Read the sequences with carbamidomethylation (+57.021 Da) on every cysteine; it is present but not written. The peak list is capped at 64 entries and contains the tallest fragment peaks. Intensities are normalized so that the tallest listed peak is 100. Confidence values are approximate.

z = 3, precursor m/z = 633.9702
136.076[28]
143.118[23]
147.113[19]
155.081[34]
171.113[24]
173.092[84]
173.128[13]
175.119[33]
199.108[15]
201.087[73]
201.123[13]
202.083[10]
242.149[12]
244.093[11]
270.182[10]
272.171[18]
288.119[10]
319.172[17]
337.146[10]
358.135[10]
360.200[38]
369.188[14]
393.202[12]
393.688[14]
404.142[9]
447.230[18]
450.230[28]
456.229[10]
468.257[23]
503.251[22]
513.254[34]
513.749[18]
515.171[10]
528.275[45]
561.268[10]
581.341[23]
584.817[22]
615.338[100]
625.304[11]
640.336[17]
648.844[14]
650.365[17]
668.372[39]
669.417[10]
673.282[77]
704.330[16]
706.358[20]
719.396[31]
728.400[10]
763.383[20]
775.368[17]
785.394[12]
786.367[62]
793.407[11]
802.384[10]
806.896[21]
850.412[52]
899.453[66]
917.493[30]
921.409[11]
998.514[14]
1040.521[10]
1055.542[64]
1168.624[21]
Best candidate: AESSNDQLGVLICGHGSR
How sure: 99%
Monoisotopic mass: 1898.8905 Da
Error: -0.9 ppm
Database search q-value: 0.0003
Observed mass: 1898.889 Da
Peak assignments:
int. LG-28 143.118
int. LG 171.113
a2 173.092
y1 175.119
b2 201.087
int. SN 202.083
int. QL 242.149
int. DQ 244.093
int. LGV 270.182
b3 288.119
y3 319.172
y6(2+) 337.146
int. NDQ 358.135
y7(2+) 393.688
int. SSND 404.142
y8(2+) 450.230
y4 456.229
y5 513.254
y10(2+) 528.275
y11(2+) 584.817
y12-17(2+) 640.336
y12(2+) 648.844
y6 673.282
y13(2+) 706.358
y14(2+) 763.383
y7 786.367
y15(2+) 806.896
y16(2+) 850.412
y8 899.453
y9 998.514
y10 1055.542
y11 1168.624

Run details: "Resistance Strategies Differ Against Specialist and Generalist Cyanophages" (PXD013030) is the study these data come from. Experimental condition: organism: Synechococcus; treatment: cyanophage infection. The digest was prepared with trypsin. Instrument used: Q Exactive. Fragmentation used: HCD.